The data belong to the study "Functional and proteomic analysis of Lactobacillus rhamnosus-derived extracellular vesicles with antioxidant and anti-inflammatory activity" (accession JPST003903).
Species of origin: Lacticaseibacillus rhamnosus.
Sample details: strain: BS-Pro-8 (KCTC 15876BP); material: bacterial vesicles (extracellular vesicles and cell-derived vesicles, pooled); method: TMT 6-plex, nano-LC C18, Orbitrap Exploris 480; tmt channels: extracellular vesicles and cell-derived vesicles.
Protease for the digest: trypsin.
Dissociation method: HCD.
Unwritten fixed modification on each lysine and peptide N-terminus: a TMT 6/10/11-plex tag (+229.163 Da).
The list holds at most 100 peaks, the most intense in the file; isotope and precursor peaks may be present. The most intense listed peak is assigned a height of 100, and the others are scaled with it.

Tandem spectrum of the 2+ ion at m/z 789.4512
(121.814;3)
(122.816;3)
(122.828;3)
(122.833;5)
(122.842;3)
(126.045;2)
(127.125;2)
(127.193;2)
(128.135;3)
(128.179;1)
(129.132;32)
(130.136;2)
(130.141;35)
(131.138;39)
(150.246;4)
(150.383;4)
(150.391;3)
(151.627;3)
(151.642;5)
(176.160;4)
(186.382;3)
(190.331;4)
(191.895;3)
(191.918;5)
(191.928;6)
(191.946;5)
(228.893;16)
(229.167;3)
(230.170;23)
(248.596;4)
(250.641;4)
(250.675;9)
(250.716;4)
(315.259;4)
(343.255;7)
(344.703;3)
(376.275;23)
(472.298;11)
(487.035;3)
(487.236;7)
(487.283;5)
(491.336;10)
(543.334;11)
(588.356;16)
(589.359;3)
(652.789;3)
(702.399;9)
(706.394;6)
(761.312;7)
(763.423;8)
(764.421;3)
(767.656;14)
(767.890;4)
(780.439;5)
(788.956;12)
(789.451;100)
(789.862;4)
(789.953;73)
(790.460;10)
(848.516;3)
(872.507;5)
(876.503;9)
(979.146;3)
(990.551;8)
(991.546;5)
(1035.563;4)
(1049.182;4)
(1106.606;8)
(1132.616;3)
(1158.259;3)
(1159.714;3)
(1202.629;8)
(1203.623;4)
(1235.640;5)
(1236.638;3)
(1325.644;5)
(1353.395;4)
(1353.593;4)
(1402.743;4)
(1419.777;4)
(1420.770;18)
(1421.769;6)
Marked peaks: y1 +K = 376.28, y3 +PD = 588.36, y4 +N = 702.40, y6 +GI = 872.51, y7 +Y = 1035.56, y8 +A = 1106.61, y9 +E = 1235.64, b1 +L = 343.26, b2 +E = 472.30, b3 +A = 543.33, b4 +Y = 706.39, b5 +G = 763.42, b6 +I = 876.50, b7 +N = 990.55, b9 +PD = 1202.63, a1 = 315.26, p-18^2 = 780.44, p^2 = 789.45, intact tag = 230.17, tag reporter = 127.13, tag reporter = 128.14, tag reporter = 129.13, tag reporter = 130.14, tag reporter = 130.14, tag reporter = 131.14, y3 M+1 = 589.36, b5 M+1 = 764.42, p^2 M+1 = 789.95, p^2 M+2 = 790.46, b7 M+1 = 991.55, b9 M+1 = 1203.62, y9 M+1 = 1236.64
Top candidate: LEAYGINPDK (0.99)
Modified residues: only the fixed ones
Formula: C66[13C]8H118N14[15N]2O21
Calculated monoisotopic mass: 1576.8867 Da
Precursor mass error: +0.8 ppm
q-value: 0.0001
Measured neutral mass: 1576.888 Da
Order not fixed by the main ion series: P8-D9